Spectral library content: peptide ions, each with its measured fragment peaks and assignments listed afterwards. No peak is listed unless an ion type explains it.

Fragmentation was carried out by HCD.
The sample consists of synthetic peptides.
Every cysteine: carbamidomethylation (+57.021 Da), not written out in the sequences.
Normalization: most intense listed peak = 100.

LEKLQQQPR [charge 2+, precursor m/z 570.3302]
175.119 8 y1
215.139 23 a2
240.134 14 int EK-H2O
242.187 2 int KL
243.134 14 b2
255.145 3 y2-NH3
258.145 5 int EK
272.172 28 y2
371.228 12 b3
400.229 13 y3
440.753 12 y7-NH3++
449.267 100 y7++
466.300 9 b4-H2O
484.313 21 b4
504.782 11 y8-H2O++
510.275 2 y4-H2O
511.262 4 y4-NH3
513.788 27 y8++
528.290 32 y4
612.371 5 b5
639.318 10 y5-NH3
656.347 76 y5
740.433 3 b6
752.408 3 y6-NH3
769.432 79 y6
868.487 3 b7
880.506 2 y7-NH3
897.527 36 y7
1026.567 5 y8
Estimated confidence: almost certain, 99%

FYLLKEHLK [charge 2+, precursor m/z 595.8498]
110.071 7 immonium H
120.081 64 immonium F
129.102 51 y1-H2O
130.087 16 y1-NH3
136.076 75 immonium Y
147.113 22 y1
223.154 5 int HL-CO
240.134 4 int KE-H2O
242.186 6 y2-H2O
249.097 5 int EH-H2O
249.159 10 int YL-CO
251.151 18 int HL
258.145 3 int KE
260.197 10 y2
267.109 10 int EH
277.154 5 int YL
283.144 100 a2
311.139 54 b2
362.181 3 int EHL-H2O
371.230 3 int LKE
380.192 12 int EHL
384.239 4 y6++
395.202 5 int KEH
397.256 23 y3
424.222 10 b3
440.786 7 y7++
484.310 4 int LLKE
508.288 25 y4-H2O
522.316 6 y8++
526.299 16 y4
636.383 3 y5-H2O
654.394 28 y5
749.463 3 y6-H2O
767.478 33 y6
776.435 3 b6-H2O
880.562 29 y7
931.496 4 b7
1043.625 5 y8
Estimated confidence: almost certain, 99%